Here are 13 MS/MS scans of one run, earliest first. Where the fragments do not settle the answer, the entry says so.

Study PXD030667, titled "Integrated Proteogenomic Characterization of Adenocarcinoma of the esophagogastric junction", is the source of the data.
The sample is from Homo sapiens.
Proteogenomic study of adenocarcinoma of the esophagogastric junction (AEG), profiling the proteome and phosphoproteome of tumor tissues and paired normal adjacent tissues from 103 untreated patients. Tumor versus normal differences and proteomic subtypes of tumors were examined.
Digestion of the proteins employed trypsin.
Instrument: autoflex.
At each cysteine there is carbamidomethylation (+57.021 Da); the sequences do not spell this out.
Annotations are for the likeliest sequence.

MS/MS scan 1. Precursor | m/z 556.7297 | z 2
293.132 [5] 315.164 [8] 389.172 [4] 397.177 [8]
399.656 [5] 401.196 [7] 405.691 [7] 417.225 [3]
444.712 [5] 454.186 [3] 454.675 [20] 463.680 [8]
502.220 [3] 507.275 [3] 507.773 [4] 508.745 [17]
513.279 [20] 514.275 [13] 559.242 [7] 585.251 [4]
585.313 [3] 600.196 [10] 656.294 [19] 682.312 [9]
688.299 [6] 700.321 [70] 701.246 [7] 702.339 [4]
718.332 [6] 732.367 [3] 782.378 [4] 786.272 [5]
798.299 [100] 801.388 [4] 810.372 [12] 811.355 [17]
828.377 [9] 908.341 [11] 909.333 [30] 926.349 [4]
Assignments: 600.196 y4; 701.246 y5 +T; 798.299 y6 +P; 399.656 y6²⁺; 926.349 y7 +Q; 463.680 y7²⁺; 315.164 b3 +SVQ; 502.220 y4-H3PO4; 700.321 y6-H3PO4; 828.377 y7-H3PO4; 908.341 y7-H2O; 909.333 y7-NH3; 454.675 y7-H2O²⁺
Top hit: SVQPTS[Phospho]EER
Confidence: 0.95
Bonds covered: 4 of 8
Protein match: Septin-9 (SEPTIN9, Q9UHD8)
Protein's organism: Homo sapiens

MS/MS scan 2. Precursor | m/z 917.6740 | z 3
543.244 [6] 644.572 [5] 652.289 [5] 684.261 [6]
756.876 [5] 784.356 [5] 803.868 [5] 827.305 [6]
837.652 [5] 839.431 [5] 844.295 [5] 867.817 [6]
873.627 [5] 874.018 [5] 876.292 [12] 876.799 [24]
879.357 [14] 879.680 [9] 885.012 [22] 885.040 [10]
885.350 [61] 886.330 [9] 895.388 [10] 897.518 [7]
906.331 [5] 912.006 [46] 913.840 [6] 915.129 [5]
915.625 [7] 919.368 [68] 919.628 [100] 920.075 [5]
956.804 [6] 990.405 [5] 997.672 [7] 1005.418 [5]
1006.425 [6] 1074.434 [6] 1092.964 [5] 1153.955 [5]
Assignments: 839.431 y7; 756.876 y13²⁺; 956.804 b17²⁺; 885.012 p-H3PO4³⁺; 912.006 p-NH3³⁺; 885.350 p-H3PO4³⁺ iso1
Top hit: S[Phospho]DGACDS[Phospho]PSSDKENSSQIAQDHQK
Confidence: 0.20
Close rivals: SDGACDS[Phospho]PS[Phospho]SDKENSSQIAQDHQK (confidence 0.05); S[Phospho]DGACDSPS[Phospho]SDKENSSQIAQDHQK (confidence 0.05); SDGACDS[Phospho]PSS[Phospho]DKENSSQIAQDHQK (confidence 0.05)
The site of the modification is ambiguous.

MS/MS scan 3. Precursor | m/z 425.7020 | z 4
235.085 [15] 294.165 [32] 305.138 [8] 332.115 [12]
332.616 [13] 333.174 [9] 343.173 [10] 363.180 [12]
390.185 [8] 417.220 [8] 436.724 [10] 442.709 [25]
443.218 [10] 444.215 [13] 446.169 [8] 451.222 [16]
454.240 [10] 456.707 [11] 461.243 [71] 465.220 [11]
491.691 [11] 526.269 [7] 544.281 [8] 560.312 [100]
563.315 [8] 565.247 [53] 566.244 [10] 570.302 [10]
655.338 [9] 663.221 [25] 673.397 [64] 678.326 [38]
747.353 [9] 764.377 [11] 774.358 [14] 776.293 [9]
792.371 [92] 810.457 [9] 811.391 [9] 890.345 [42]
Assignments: 461.243 y4; 560.312 y5 +V; 673.397 y6 +L; 810.457 y7 +H; 294.165 b2 +RH; 663.221 b5 +S[Phospho]SD; 332.115 b5²⁺; 890.345 b7 +IN; 343.173 y3-NH3; 444.215 y4-NH3; 454.240 y8-NH3²⁺; 565.247 b5-H3PO4; 678.326 b6-H3PO4; 792.371 b7-H3PO4; 465.220 b8-H3PO4²⁺
Top hit: RHS[Phospho]SDINHLVTQGR
Confidence: 0.80
Close rivals: RHSS[Phospho]DINHLVTQGR (confidence 0.20)
The site of the modification is ambiguous.
Protein match: Formin-binding protein 1-like (FNBP1L, Q5T0N5)
Protein's organism: Homo sapiens

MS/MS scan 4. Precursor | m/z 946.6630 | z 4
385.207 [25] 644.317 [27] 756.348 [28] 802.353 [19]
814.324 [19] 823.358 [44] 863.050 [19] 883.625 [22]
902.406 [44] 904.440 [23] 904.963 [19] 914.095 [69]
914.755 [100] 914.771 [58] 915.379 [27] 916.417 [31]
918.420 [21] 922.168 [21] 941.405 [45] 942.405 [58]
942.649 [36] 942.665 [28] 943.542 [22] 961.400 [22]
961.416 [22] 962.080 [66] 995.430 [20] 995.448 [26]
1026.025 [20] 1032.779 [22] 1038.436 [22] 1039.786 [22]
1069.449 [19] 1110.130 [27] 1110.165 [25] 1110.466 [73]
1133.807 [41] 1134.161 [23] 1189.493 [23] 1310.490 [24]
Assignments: 961.416 y26³⁺; 1110.130 y30³⁺; 1133.807 y31³⁺ +A; 385.207 b4; 902.406 b9; 922.168 p-H3PO4⁴⁺; 942.405 p-NH3⁴⁺; 942.649 p-NH3⁴⁺ iso1; 1110.466 y30³⁺ iso1
Top hit: VGVEASEETPQTSSSSARPGTPSDHQSQEAS[Phospho]QFER
Confidence: 0.20
Close rivals: VGVEASEETPQTS[Phospho]SSSARPGTPSDHQSQEASQFER (confidence 0.05); VGVEASEETPQTSSSSARPGT[Phospho]PSDHQSQEASQFER (confidence 0.05); VGVEASEETPQTSS[Phospho]SSARPGTPSDHQSQEASQFER (confidence 0.05)
The site of the modification is ambiguous.

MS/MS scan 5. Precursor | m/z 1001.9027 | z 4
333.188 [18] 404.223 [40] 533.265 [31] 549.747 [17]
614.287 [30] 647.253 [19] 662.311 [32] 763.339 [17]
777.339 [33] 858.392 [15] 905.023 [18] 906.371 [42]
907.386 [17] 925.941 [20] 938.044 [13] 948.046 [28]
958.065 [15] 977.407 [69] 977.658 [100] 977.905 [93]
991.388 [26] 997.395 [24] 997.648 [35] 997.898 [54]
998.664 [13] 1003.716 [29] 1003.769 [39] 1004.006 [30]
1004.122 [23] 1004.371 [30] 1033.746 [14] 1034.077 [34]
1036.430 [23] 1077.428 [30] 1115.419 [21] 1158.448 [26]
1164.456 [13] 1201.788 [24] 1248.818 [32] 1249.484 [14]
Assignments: 333.188 y3 +ASR; 404.223 y4 +A; 533.265 y5 +E; 662.311 y6 +E; 777.339 y7 +D; 906.371 y8 +E; 1164.456 y10 +EE; 647.253 y11²⁺ +E; 549.747 b10²⁺; 858.392 b17²⁺; 763.339 b22³⁺; 1033.746 b28³⁺; 977.407 p-H3PO4⁴⁺; 997.395 p-H2O⁴⁺; 997.648 p-NH3⁴⁺; 977.658 p-H3PO4⁴⁺ iso1; 977.905 p-H3PO4⁴⁺ iso2; 997.898 p-NH3⁴⁺ iso1; 1034.077 b28³⁺ iso1
Top hit: [Gln->pyro-Glu]-QGEDLAHVQHPTGAGPHAQEEDS[Phospho]QEEEEEDEEAASR
Confidence: 0.85
Close rivals: [Gln->pyro-Glu]-QGEDLAHVQHPT[Phospho]GAGPHAQEEDSQEEEEEDEEAASR (confidence 0.05)
The site of the modification is ambiguous.
Bonds covered: 11 of 35
Protein match: Transmembrane protein 51 (TMEM51, Q9NW97)
Protein's organism: Homo sapiens

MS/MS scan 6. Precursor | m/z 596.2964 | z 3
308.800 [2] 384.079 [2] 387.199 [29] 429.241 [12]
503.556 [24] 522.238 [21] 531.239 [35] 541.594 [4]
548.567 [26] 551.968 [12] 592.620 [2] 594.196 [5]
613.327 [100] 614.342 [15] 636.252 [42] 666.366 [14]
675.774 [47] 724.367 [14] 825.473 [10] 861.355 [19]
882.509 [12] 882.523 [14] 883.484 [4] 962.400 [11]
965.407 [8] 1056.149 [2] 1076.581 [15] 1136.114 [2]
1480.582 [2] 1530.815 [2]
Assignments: 429.241 y4; 613.327 y6 +PS; 825.473 y8 +VL; 882.509 y9 +G; 636.252 b6; 962.400 b10; 531.239 b11²⁺ +V; 522.238 b11-H2O²⁺; 1076.581 b12-H3PO4
Top hit: RGAPSS[Phospho]PATGVLPSPQGK
Confidence: 0.70
Close rivals: RGAPS[Phospho]SPATGVLPSPQGK (confidence 0.15)
The site of the modification is ambiguous.
Protein match: Nucleoporin NUP188 (NUP188, Q5SRE5)
Protein's organism: Homo sapiens

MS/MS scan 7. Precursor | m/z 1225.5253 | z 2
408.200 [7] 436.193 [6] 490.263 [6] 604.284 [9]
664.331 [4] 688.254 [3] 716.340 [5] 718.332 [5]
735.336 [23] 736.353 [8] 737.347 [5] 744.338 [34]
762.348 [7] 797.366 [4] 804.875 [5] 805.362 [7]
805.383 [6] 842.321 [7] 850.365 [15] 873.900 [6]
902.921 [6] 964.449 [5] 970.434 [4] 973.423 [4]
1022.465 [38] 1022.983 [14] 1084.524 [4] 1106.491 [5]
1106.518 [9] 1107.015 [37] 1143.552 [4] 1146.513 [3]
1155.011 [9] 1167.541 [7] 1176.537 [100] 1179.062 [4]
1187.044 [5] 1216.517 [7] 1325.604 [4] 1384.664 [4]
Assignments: 490.263 y4; 735.336 y6 +MN; 850.365 y7 +D; 1325.604 y12; 804.875 y15²⁺ +PEG; 1022.465 y20²⁺; 1106.518 y22²⁺ +PA; 842.321 b9; 718.332 y6-NH3; 744.338 b9-H3PO4; 970.434 b11-H3PO4; 1176.537 p-H3PO4²⁺; 1216.517 p-H2O²⁺; 436.193 int PGSGH; 805.383 y15²⁺ iso1
Top hit: AS[Phospho]PAPGSGHPEGPGAHLDMNSLDR
Confidence: 0.90
Bonds covered: 7 of 23
Protein match: Mitochondrial import receptor subunit TOM70 (TOMM70, O94826)
Protein's organism: Homo sapiens

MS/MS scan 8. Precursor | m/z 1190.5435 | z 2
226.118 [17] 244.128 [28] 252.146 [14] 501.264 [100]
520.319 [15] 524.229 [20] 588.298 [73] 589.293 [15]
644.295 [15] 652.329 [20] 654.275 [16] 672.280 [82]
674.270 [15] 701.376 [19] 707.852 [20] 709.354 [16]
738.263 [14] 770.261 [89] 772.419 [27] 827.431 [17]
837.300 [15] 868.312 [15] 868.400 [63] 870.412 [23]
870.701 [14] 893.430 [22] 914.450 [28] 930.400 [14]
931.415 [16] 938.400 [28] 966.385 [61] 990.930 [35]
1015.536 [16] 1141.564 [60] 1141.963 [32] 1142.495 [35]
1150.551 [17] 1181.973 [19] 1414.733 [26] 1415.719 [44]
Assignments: 501.264 y4; 588.298 y5 +S; 701.376 y6 +L; 772.419 y7 +A; 1015.536 y10 +ATA; 1414.733 y15; 707.852 y15²⁺; 770.261 b6; 966.385 b8 +PV; 672.280 b6-H3PO4; 868.400 b8-H3PO4; 674.270 b13-H2O²⁺; 931.415 b19-H2O²⁺; 1141.564 p-H3PO4²⁺; 226.118 int PQ; 244.128 int DK
Top hit: T[Phospho]DKTDEPVPGASSATAALSPQEK
Confidence: 0.60
Close rivals: TDKT[Phospho]DEPVPGASSATAALSPQEK (confidence 0.30)
The site of the modification is ambiguous.
Protein match: Tensin-1 (TNS1, Q9HBL0)
Protein's organism: Homo sapiens

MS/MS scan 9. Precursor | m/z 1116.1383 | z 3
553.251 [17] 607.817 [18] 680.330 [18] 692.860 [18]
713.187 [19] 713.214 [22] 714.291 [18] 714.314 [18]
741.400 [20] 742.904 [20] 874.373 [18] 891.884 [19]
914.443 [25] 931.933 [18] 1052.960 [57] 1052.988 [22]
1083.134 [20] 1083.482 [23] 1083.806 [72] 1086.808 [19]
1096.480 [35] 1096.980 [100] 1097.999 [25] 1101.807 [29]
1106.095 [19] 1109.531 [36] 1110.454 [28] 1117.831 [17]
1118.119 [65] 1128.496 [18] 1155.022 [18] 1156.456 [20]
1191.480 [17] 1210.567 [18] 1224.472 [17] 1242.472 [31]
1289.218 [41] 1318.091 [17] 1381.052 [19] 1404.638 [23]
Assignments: 914.443 y8; 891.884 y15²⁺; 1052.960 y18²⁺ +PPQ; 1096.480 y19²⁺ +S; 1242.472 b11; 1224.472 b11-H2O; 1083.482 p-H3PO4³⁺; 1110.454 p-NH3³⁺
Top hit: TES[Phospho]GEETDLISPPQEEVKSS[Phospho]EPTEDVEPK
Confidence: 0.15
Close rivals: TES[Phospho]GEETDLISPPQEEVKS[Phospho]SEPTEDVEPK (confidence 0.15); T[Phospho]ESGEETDLISPPQEEVKSS[Phospho]EPTEDVEPK (confidence 0.10); T[Phospho]ESGEETDLISPPQEEVKS[Phospho]SEPTEDVEPK (confidence 0.05)
The site of the modification is ambiguous.

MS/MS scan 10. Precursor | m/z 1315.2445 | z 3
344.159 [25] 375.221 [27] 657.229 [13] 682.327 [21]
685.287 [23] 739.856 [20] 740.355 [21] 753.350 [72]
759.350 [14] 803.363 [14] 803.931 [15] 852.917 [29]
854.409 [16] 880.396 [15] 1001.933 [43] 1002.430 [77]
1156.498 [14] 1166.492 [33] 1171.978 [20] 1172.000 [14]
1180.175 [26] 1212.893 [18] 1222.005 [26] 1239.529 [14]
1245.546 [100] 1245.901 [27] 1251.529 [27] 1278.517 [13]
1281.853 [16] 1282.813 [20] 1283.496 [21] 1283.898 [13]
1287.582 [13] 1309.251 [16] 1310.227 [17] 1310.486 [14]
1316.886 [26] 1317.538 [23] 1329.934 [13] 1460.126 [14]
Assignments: 753.350 y6; 854.409 y7 +T; 1001.933 y18²⁺; 1166.492 y22²⁺; 682.327 b6; 1156.498 b11; 1222.005 y23-NH3²⁺; 880.396 b9-NH3; 1309.251 p-H2O³⁺; 1002.430 y18²⁺ iso1
Top hit: [Gln->pyro-Glu]-QVPVM[Oxidation]QGTGMQGASIQGGSQPGGFS[Phospho]PGQNQVTPQDHEK
Confidence: 0.45
Close rivals: [Gln->pyro-Glu]-QVPVMQGTGM[Oxidation]QGASIQGGSQPGGFS[Phospho]PGQNQVTPQDHEK (confidence 0.10)
The site of the modification is ambiguous.

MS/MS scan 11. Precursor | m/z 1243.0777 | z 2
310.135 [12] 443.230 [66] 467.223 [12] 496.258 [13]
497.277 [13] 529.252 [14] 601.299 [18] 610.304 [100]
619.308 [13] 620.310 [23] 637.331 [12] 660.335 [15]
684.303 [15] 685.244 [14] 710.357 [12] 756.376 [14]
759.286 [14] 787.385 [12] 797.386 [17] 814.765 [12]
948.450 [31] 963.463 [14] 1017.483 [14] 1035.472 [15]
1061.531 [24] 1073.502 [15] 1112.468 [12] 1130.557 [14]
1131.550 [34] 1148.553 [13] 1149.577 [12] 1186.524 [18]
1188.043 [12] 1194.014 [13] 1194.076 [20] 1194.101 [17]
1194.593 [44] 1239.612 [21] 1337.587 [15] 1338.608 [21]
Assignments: 610.304 y5; 1337.587 y12; 1186.524 y22²⁺; 443.230 b4; 1061.531 b10; 1148.553 b11 +S; 759.286 y6-H2O; 948.450 y9-H3PO4; 1239.612 y12-H3PO4; 620.310 y12-H3PO4²⁺; 710.357 b7-H2O; 797.386 b8-H2O; 1130.557 b11-H2O; 1194.101 p-H3PO4²⁺; 619.308 int PTSSFV; 1194.593 p-H3PO4²⁺ iso1
Top hit: IPMTPTSSFVSPPPPTAS[Phospho]PHSNR
Confidence: 0.85
Bonds covered: 5 of 22
Protein match: Interferon regulatory factor 2-binding protein 2 (IRF2BP2, Q7Z5L9)
Protein's organism: Homo sapiens

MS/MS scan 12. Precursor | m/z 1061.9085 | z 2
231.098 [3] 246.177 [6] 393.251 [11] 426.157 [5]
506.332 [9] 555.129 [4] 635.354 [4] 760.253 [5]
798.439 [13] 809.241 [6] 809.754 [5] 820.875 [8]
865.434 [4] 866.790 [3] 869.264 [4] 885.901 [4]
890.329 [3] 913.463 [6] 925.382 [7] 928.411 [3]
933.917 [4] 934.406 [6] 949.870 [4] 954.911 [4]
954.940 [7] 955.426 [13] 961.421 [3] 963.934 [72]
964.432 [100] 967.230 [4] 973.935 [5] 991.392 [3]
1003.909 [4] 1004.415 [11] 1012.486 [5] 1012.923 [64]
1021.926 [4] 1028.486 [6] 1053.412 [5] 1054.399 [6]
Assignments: 246.177 y2 +VK; 393.251 y3 +F; 506.332 y4 +I; 798.439 y6 +YE; 913.463 y7 +D; 1028.486 y8 +D; 967.230 b8; 809.241 b13²⁺; 869.264 b8-H3PO4; 760.253 b13-H3PO4²⁺; 890.329 b15-H3PO4²⁺; 1012.923 p-H3PO4²⁺; 1053.412 p-NH3²⁺
Top hit: AS[Phospho]ESSS[Phospho]EEKDDYEIFVK
Confidence: 0.20
Close rivals: AS[Phospho]ESS[Phospho]SEEKDDYEIFVK (confidence 0.15); ASES[Phospho]S[Phospho]SEEKDDYEIFVK (confidence 0.15); AS[Phospho]ES[Phospho]SSEEKDDYEIFVK (confidence 0.15)
The site of the modification is ambiguous.

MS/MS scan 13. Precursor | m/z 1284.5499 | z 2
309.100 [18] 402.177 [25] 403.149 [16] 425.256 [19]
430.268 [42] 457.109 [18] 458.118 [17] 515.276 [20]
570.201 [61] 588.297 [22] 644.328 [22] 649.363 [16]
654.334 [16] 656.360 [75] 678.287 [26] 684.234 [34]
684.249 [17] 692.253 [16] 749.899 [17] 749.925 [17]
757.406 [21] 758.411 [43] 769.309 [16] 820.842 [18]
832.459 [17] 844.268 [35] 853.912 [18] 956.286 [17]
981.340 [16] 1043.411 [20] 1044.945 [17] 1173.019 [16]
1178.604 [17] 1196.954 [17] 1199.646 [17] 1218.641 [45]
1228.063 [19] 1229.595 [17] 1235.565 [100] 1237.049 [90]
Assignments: 430.268 y4; 656.360 y6 +PE; 757.406 y7 +T; 1218.641 y11; 570.201 b5; 684.249 b6 +N; 844.268 b7 +C; 644.328 y12-H3PO4²⁺; 853.912 y15-H2O²⁺; 956.286 b8-NH3; 1235.565 p-H3PO4²⁺
Top hit: [Gln->pyro-Glu]-QDDDLNCEPLS[Phospho]PHNITPEPVSK
Confidence: 0.90
Bonds covered: 7 of 21
Protein match: Activating transcription factor 7-interacting protein 1 (ATF7IP, Q6VMQ6)
Protein's organism: Homo sapiens